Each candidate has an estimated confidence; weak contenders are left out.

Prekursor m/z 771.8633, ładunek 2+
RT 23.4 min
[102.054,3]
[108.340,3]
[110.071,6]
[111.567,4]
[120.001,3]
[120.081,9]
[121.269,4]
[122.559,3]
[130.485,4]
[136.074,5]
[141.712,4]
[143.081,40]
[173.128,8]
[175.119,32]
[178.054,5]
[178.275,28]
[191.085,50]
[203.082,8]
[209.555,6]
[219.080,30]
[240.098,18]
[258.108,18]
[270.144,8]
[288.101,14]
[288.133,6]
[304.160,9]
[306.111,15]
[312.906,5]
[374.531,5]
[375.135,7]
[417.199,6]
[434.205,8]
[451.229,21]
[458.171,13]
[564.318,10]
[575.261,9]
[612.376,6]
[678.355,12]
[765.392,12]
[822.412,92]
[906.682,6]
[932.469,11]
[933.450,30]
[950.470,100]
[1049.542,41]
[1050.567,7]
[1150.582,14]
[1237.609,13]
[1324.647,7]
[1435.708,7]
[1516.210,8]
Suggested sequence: SMSSTVQGSNIFER (confidence 0.99)
Formula: C63H103N19O24S
Monoisotopic mass: 1541.7144 Da
Precursor error: -1.5 ppm
Share of listed intensity explained: 68%
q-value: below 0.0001
Protein match: Syndecan-4 (SDC4, P31431)
Species: Homo sapiens
Observed mass: 1541.712 Da
Peptide ends: one end was not made by the enzyme
Order taken from the database: S1-M2
Fragment assignments:
[102.054,3] Imm-E
[108.340,3] ?
[110.071,6] ?
[111.567,4] ?
[120.001,3] ?
[120.081,9] Imm-F
[121.269,4] ?
[122.559,3] ?
[130.485,4] ?
[136.074,5] ?
[141.712,4] ?
[143.081,40] ?
[173.128,8] ?
[175.119,32] y_1+
[178.054,5] ?
[178.275,28] ?
[191.085,50] a_2+
[203.082,8] ?
[209.555,6] ?
[219.080,30] b_2+
[240.098,18] ?
[258.108,18] ?
[270.144,8] ?
[288.101,14] b_3-H2O+
[288.133,6] ?
[304.160,9] y_2+
[306.111,15] b_3+
[312.906,5] ?
[374.531,5] ?
[375.135,7] b_4-H2O+
[417.199,6] ?
[434.205,8] y_3-NH3+
[451.229,21] y_3+
[458.171,13] ?
[564.318,10] y_4+
[575.261,9] ?
[612.376,6] ?
[678.355,12] y_5+
[765.392,12] y_6+
[822.412,92] y_7+
[906.682,6] ?
[932.469,11] y_8-H2O+
[933.450,30] y_8-NH3+
[950.470,100] y_8+
[1049.542,41] y_9+
[1050.567,7] ?
[1150.582,14] y_10+
[1237.609,13] y_11+
[1324.647,7] y_12+
[1435.708,7] ?
[1516.210,8] ?

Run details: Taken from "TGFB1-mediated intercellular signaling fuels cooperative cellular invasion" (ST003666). This one is from Homo sapiens. Conditioned media from leader and follower cultures; label-free LC-MS/MS proteomics on Orbitrap Fusion Lumos, searched against human UniProtKB/Swiss-Prot. Experimental condition: material: conditioned medium; strain: follower subpopulation. Cleavage enzyme: trypsin. Acquisition details: instrument Thermo Orbitrap Fusion Lumos Tribrid, fragmentation HCD.